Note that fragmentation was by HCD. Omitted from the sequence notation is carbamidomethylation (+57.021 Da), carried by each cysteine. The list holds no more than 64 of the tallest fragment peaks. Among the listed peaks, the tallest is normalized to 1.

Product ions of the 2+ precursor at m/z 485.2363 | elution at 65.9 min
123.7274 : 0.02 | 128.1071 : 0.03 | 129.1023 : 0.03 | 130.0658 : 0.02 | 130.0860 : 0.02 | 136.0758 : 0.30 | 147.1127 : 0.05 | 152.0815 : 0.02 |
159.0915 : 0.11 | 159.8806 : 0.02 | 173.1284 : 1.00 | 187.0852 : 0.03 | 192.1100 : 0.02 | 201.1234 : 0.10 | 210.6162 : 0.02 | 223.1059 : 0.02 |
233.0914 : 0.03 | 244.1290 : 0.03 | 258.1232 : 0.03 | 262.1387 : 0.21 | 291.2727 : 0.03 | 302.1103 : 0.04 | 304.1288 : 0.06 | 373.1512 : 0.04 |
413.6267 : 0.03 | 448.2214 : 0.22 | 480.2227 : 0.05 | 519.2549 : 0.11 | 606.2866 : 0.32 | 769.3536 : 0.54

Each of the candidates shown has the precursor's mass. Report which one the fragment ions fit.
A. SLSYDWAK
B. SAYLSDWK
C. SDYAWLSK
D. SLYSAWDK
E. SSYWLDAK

Candidate D: SLYSAWDK.

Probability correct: 99%
Ions assigned: 129.1023 y1-H2O, 130.0860 y1-NH3, 136.0758 imm Y, 147.1127 y1, 159.0915 imm W, 173.1284 a2, 201.1234 b2, 244.1290 y2-H2O, 258.1232 int. AW, 262.1387 y2, 373.1512 int. AWD, 448.2214 y3, 519.2549 y4, 606.2866 y5, 769.3536 y6